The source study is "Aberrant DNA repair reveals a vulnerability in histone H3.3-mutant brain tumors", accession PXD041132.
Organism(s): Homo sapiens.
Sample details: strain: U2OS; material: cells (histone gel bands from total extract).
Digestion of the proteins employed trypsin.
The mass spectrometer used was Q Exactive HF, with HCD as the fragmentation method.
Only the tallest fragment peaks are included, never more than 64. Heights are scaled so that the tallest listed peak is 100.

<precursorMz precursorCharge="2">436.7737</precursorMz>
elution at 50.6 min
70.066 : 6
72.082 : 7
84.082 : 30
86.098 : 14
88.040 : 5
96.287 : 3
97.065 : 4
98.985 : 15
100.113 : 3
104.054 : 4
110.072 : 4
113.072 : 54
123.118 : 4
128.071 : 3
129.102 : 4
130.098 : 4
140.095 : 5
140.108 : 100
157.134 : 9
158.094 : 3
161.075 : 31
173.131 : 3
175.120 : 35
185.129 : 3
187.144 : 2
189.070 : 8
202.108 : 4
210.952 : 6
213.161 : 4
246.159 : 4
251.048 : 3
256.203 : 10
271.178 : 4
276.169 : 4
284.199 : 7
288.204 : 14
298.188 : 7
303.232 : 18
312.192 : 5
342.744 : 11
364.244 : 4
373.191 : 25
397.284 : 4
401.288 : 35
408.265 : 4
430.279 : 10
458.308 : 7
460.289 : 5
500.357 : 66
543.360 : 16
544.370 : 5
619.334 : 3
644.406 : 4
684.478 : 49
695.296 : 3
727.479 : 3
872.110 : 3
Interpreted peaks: 500.36 y4 | 684.48 y5 | 175.12 y1 | 401.29 y3 | 161.08 a2 | 373.19 b3 | 86.10 imm(L/I) | 288.20 y2 | 342.74 y5 2+ | 256.20 int(K[Propionyl]V-CO) | 189.07 b2 | 72.08 imm(V) | 284.20 int(K[Propionyl]V) | 408.27 y6 2+ | 271.18 y2-NH3 | 397.28 int(K[Propionyl]VL) | 213.16 int(VL) | 104.05 imm(M) | 158.09 y1-NH3
Leading candidate: GMK[Propionyl]VLLR
Probability: 0.90
Calculated monoisotopic mass: 871.5313 Da
Error: +1.7 ppm
Taxon: Homo sapiens
Neutral mass: 871.533 Da
Order not fixed by the main ion series: none